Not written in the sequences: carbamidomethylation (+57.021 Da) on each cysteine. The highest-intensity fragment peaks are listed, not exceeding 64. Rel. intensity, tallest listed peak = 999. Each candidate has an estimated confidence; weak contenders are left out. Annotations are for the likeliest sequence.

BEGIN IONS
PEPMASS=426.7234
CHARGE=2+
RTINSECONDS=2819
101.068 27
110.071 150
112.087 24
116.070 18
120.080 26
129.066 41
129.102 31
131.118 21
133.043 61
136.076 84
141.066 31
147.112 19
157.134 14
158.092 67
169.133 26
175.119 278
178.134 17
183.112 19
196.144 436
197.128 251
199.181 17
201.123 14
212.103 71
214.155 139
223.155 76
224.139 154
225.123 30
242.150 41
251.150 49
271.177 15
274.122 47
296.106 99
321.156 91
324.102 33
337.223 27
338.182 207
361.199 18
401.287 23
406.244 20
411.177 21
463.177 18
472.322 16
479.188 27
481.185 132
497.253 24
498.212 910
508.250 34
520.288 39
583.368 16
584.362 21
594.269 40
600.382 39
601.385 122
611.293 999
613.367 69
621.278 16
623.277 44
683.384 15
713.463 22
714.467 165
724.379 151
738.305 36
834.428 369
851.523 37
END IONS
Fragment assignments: 112.087 = immonium R-NH3; 136.076 = immonium Y; 158.092 = y(1)-NH3; 175.119 = y(1); 214.155 = a(2); 224.139 = b(2)-H2O; 225.123 = b(2)-NH3; 242.150 = b(2); 274.122 = int AAM; 321.156 = y(2)-NH3; 338.182 = y(2); 497.253 = b(5)-H2O; 594.269 = y(5)-NH3; 611.293 = y(5); 724.379 = y(6)
Ranking:
  QIAAMYR, probability 0.95
Elemental formula: C37H61N11O10S | From protein: Uncharacterized protein (g.3384, A0A1B6EXI8) | Location: 76-82 | Precursor neutral mass: 851.432 Da | Residues whose order the peaks leave open: A3-M5

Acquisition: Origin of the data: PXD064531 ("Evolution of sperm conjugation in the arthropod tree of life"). Sample details: organism: Cuerna striata; material: spermatostyles (pooled from several males); extract: SDS-PAGE gel slice, in-gel tryptic digest; fraction: gel slice 3. Proteolysis: trypsin. Acquisition instrument: Orbitrap Fusion Lumos.